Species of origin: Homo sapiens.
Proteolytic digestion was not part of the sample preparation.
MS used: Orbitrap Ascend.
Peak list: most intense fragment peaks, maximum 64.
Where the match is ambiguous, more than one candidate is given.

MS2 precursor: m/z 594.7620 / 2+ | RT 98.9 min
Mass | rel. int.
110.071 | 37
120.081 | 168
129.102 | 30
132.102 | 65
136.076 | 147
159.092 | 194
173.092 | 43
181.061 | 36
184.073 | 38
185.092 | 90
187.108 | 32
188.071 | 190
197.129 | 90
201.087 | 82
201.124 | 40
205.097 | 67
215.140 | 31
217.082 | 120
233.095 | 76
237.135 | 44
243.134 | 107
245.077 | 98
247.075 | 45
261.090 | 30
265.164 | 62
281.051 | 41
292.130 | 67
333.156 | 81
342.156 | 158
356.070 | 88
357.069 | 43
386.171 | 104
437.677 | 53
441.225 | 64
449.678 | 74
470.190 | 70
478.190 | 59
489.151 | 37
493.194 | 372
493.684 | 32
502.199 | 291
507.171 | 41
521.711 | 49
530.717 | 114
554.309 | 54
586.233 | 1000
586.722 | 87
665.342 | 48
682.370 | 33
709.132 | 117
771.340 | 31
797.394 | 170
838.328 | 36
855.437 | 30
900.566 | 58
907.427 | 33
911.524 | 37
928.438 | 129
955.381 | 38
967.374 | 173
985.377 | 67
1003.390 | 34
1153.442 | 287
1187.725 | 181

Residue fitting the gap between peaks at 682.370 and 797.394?
gap=115.024; residue=aspartate (D); residue mass=115.027

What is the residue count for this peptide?
The peptide has 9 residues.

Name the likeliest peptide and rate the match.
EMMDQIVHW (99%)

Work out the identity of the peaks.
205.097: y1 | 342.156: y2 | 441.225: y3 | 554.309: y4 | 682.370: y5 | 797.394: y6 | 928.438: y7 | 261.090: b2 | 665.342: y5-NH3 | 489.151: b4-H2O | 233.095: a2 | 110.071: imm. H | 159.092: imm. W

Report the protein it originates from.
N-acylglucosamine 2-epimerase (RENBP, P51606), residues 159 to 167.